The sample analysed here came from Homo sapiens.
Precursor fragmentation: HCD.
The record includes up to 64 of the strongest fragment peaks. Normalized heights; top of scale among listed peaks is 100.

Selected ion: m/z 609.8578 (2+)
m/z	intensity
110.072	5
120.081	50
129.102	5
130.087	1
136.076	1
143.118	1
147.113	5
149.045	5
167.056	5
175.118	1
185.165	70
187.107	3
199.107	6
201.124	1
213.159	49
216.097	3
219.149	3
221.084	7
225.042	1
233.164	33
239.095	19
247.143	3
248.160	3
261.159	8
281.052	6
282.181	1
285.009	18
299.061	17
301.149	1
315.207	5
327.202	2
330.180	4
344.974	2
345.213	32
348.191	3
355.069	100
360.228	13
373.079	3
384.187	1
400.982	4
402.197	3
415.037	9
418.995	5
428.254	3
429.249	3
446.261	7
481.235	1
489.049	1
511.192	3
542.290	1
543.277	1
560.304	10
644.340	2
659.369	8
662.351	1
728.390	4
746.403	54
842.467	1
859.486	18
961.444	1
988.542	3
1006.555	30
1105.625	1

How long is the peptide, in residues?
Peptide length = 11 residues.

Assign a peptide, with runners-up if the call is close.
LVFISVNTPTK
Assignment confidence: near certain

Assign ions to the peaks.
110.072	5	unknown
120.081	50	imm F
129.102	5	y1-H2O
130.087	1	y1-NH3
136.076	1	unknown
143.118	1	unknown
147.113	5	y1
149.045	5	unknown
167.056	5	unknown
175.118	1	unknown
185.165	70	a2
187.107	3	SV internal
199.107	6	TP internal
201.124	1	IS internal
213.159	49	b2
216.097	3	NT internal
219.149	3	VF-CO internal
221.084	7	unknown
225.042	1	unknown
233.164	33	FI-CO internal
239.095	19	unknown
247.143	3	VF internal
248.160	3	y2
261.159	8	FI internal
281.052	6	unknown
282.181	1	unknown
285.009	18	unknown
299.061	17	unknown
301.149	1	SVN internal
315.207	5	unknown
327.202	2	y3-H2O
330.180	4	FIS-H2O internal
344.974	2	unknown
345.213	32	y3
348.191	3	FIS internal
355.069	100	unknown
360.228	13	b3
373.079	3	unknown
384.187	1	unknown
400.982	4	unknown
402.197	3	SVNT internal
415.037	9	unknown
418.995	5	unknown
428.254	3	y4-H2O
429.249	3	unknown
446.261	7	y4
481.235	1	unknown
489.049	1	unknown
511.192	3	unknown
542.290	1	y5-H2O
543.277	1	y5-NH3
560.304	10	y5
644.340	2	unknown
659.369	8	y6
662.351	1	unknown
728.390	4	y7-H2O
746.403	54	y7
842.467	1	y8-NH3
859.486	18	y8
961.444	1	unknown
988.542	3	y9-H2O
1006.555	30	y9
1105.625	1	y10

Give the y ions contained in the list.
y1, y2, y3, y4, y5, y6, y7, y8, y9 and y10.

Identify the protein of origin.
UDP-glucose 6-dehydrogenase (UGDH, O60701), residues 84 to 94.